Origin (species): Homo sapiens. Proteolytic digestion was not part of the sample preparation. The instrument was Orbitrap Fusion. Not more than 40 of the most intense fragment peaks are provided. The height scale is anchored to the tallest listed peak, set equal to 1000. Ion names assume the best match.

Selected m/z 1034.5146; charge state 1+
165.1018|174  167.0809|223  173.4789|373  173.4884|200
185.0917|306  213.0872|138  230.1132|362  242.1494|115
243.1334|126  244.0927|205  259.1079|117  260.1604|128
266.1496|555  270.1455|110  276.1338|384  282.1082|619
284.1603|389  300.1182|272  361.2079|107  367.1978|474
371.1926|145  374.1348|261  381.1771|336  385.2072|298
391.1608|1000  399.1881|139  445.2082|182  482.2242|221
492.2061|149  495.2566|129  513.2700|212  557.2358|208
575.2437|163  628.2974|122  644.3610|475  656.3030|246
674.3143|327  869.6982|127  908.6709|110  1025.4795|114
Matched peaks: {"242.1494": "y2-H2O+", "260.1604": "y2+", "266.1496": "internal-PSV-H2O", "276.1338": "b2+", "282.1082": "internal-DPS-H2O", "284.1603": "internal-PSV", "300.1182": "internal-DPS", "361.2079": "y3+", "385.2072": "internal-PSVT", "391.1608": "b3+", "399.1881": "internal-DPSV", "513.2700": "internal-PSVTQ", "557.2358": "b5-H2O+", "575.2437": "b5+", "644.3610": "y6+", "656.3030": "b6-H2O+", "674.3143": "b6+"}
First choice: FQDPSVTQL (prob. 99%)
Modifications: none | Mass error: -0.7 ppm | Cleavages seen: 5 of 8 | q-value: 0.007 | Protein's organism: Homo sapiens | Neutral mass: 1033.507 Da | Residues whose order the peaks leave open: F1-Q2, P4-S5, Q8-L9